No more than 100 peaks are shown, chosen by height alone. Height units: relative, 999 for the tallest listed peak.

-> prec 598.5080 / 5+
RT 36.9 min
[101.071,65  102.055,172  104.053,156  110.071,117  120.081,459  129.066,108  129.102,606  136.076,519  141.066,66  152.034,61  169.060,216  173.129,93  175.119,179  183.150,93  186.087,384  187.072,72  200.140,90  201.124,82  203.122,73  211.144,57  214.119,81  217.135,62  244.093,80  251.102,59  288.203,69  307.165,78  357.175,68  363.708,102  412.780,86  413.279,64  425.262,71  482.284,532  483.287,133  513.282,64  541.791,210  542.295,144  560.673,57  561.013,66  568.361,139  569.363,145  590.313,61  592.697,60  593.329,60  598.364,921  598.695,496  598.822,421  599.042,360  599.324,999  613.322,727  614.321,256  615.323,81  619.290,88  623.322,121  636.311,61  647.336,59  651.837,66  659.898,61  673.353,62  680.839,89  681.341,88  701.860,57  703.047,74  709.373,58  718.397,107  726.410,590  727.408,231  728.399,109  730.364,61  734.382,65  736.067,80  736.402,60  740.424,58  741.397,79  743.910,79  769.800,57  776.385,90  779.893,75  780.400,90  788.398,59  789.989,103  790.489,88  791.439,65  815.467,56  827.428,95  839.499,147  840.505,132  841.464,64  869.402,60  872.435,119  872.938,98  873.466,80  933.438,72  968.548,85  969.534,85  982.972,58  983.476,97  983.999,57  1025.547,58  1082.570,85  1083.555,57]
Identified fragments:
175.119,y_1
288.203,y_2
425.262,y_3
482.284,y_4
613.322,y_5
307.165,y_5(2+)
726.410,y_6
363.708,y_6(2+)
839.499,y_7
968.548,y_8
1025.547,y_9
513.282,y_9(2+)
1082.570,y_10
541.791,y_10(2+)
623.322,y_11(2+)
680.839,y_12(2+)
186.087,b_2
741.397,b_14(2+)
872.435,b_16(2+)
636.311,b_17(3+)
709.373,y_6-NH3
169.060,b_2-NH3
187.072,int(DA)
214.119,int(VN)
244.093,int(GGE)
357.175,int(GGEI)
101.071,immonium Q
102.055,immonium E
104.053,immonium M
110.071,immonium H
120.081,immonium F
136.076,immonium Y
483.287,y_4 M+1
542.295,y_10(2+) M+1
614.321,y_5 M+1
615.323,y_5 M+2
681.341,y_12(2+) M+1
727.408,y_6 M+1
840.505,y_7 M+1
872.938,b_16(2+) M+1
Proposed peptides:
1) GQVNLKDAADIKNNFDYGGEILMGHLR - 0.99
Calculated monoisotopic mass: 2987.4923 Da
Error: +3.8 ppm
Explained intensity: 47%
Backbone bonds with an ion: 14 of 26
Source protein: Glutamine amidotransferase class-II (Amuc_0458, B2UNI4)
Location: 97-123
Protein's organism: Akkermansia muciniphila
Order taken from the database: G1-Q2, V3-N14

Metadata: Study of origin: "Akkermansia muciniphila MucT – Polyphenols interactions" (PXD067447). The sample was prepared from Akkermansia muciniphila ATCC BAA-835. Protease for the digest: trypsin. These are HCD spectra acquired on Orbitrap Exploris 480.